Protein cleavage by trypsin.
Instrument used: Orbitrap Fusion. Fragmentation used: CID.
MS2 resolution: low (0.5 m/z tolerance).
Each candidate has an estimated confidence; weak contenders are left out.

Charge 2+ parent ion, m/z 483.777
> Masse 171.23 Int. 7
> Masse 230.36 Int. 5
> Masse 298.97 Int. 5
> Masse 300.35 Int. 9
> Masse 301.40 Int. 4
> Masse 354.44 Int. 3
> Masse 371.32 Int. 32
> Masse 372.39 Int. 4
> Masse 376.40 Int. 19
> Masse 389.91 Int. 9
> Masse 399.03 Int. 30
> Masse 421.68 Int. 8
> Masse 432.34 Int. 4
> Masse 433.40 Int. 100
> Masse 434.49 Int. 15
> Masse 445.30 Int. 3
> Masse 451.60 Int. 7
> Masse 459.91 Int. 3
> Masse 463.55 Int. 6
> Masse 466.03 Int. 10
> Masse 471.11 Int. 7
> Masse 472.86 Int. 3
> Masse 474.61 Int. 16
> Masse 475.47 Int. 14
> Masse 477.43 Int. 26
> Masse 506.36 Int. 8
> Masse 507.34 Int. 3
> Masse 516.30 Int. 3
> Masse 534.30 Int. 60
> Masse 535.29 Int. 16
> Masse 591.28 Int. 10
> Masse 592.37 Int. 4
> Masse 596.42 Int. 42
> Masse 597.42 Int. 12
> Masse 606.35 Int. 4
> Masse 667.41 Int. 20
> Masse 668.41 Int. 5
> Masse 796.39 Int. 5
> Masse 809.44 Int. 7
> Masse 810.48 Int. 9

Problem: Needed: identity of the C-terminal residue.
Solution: Lysine (K).

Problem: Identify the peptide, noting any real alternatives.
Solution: AVEAYGK[+229.1629]
Confidence in the match: 98%

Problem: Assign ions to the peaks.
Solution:
m/z 171.23: b2
m/z 300.35: b3
m/z 371.32: b4
m/z 372.39: b4 isotope
m/z 376.40: y1
m/z 389.91: y5-H2O++
m/z 399.03: y5++
m/z 433.40: y2
m/z 434.49: y2 isotope
m/z 474.61: precursor-H2O++
m/z 506.36: a5
m/z 516.30: b5-H2O
m/z 534.30: b5
m/z 535.29: b5 isotope
m/z 591.28: b6
m/z 592.37: b6 isotope
m/z 596.42: y3
m/z 597.42: y3 isotope
m/z 667.41: y4
m/z 668.41: y4 isotope
m/z 796.39: y5

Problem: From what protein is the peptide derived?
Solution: Delta-sarcoglycan (Sgcd, P82347), residues 130 to 136; it is shared, with other genes numbering 1.

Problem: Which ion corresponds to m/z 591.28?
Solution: Peak m/z 591.28 -> b6: the first 6 residues (AVEAYG), charge 1+.

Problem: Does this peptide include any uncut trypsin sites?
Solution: Zero.